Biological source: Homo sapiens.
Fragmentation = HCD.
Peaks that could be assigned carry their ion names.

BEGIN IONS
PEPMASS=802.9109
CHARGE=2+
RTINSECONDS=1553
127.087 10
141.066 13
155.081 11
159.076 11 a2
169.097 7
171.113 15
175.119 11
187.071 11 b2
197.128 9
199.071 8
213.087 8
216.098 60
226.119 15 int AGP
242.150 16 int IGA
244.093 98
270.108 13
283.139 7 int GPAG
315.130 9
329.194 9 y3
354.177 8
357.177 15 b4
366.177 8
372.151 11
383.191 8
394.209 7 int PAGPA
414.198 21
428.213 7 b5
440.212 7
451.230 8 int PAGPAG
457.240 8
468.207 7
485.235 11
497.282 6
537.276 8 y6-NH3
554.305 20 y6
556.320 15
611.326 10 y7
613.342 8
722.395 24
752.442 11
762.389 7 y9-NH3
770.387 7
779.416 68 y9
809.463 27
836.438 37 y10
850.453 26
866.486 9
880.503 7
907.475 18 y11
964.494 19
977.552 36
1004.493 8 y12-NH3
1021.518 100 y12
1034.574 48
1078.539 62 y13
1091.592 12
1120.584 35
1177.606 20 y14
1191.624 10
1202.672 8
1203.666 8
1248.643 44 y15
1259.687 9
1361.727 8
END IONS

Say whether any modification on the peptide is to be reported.
None to report.

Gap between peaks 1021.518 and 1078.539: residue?
The residue mass of glycine (G) is 57.021, which matches the gap of 57.021.

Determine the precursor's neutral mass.
Neutral mass: 1603.807 Da; formula: (m/z − 1.00728) × 2.

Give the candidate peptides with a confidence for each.
GEIGAVGNAGPAGPAGPRG
Assignment confidence: 85%
Other contenders: GEGIAVGNAGPAGPAGPRG (confidence 15%)
The order of two neighbouring residues is in doubt.

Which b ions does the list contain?
b2, b4 and b5.

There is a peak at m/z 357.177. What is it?
Ion b4 is the peak at m/z 357.177: the first 4 residues (GEIG), charge 1+.

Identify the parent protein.
Collagen alpha-2(I) chain (COL1A2, P08123), residues 265 to 283.

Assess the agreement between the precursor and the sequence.
m/z calculated: 802.9106. Resulting error: +0.4 ppm.